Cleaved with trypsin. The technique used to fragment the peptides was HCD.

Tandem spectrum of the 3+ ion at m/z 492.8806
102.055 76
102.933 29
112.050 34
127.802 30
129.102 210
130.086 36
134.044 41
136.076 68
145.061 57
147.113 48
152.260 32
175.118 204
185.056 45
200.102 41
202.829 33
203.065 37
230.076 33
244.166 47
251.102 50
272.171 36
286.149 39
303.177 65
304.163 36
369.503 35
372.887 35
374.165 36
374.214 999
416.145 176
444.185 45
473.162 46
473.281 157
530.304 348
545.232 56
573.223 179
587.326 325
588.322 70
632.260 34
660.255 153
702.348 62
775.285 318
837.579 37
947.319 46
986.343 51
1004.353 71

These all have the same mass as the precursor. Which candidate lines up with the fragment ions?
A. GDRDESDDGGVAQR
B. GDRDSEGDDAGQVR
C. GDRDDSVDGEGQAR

A
The number of matched b and y ions is 13 for A, 5 for B and 3 for C.

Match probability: 99%
Fragment ions:
102.06  imm(E)
145.06  a(2)
175.12  y(1)
185.06  internal-SD-H2O
200.10  internal-AQ
203.07  internal-SD
230.08  internal-DGG
286.15  y(2)-NH3
303.18  y(2)
374.21  y(3)
444.19  b(4)
473.28  y(4)
530.30  y(5)
545.23  a(5)
573.22  b(5)
587.33  y(6)
632.26  a(6)
660.26  b(6)
702.35  y(7)
775.29  b(7)
947.32  b(9)
986.34  b(10)-H2O
1004.35  b(10)